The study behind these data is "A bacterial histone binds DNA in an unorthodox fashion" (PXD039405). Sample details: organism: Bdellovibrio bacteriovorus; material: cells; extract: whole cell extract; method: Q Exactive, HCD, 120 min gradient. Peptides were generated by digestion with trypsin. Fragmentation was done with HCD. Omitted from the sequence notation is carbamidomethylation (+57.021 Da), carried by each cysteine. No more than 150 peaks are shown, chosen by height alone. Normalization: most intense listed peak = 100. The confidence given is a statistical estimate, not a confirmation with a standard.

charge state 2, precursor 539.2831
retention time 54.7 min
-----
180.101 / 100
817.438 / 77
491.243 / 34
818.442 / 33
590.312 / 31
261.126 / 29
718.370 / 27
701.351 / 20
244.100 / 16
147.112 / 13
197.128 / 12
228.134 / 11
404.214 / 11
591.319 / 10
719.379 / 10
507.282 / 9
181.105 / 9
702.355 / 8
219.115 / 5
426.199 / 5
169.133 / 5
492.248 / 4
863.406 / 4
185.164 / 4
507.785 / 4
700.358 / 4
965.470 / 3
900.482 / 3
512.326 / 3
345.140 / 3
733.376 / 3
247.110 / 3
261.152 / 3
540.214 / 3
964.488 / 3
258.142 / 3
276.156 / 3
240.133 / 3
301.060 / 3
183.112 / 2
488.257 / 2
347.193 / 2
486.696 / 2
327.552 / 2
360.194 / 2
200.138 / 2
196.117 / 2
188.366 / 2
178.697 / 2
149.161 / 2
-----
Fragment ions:
147.112	y1 +K
276.156	y2 +E
347.193	y3 +A
404.214	y4 +G
491.243	y5 +S
590.312	y6 +V
718.370	y7 +Q
817.438	y8 +V
261.126	b2 +LM(+15.99)
360.194	b3 +V
488.257	b4 +Q
258.142	y2-H2O
700.358	y7-H2O
701.351	y7-NH3
900.482	y9-CH4SO
197.128	b2-CH4SO
507.282	precursor-CH4SO++
200.138	internal VQ-CO
219.115	internal M(+15.99)V-CO
228.134	internal VQ
247.110	internal M(+15.99)V
345.140	internal SGAE
492.248	y5 isotope
507.785	precursor-CH4SO++ isotope
591.319	y6 isotope
702.355	y7-NH3 isotope
719.379	y7 isotope
818.442	y8 isotope
Possible peptides:
* LM(+15.99)VQVSGAEK	99%
Modified residues: oxidation on M2 | Intensity explained: 68% | Bond coverage: 8 of 9 | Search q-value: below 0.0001 | Protein: Co-chaperonin GroES (groES, A0A1Z3N4Z0) | Protein positions: 126-135 | Protein's organism: Bdellovibrio bacteriovorus | Measured neutral mass: 1076.552 Da | Order not shown by the fragments: L1-M2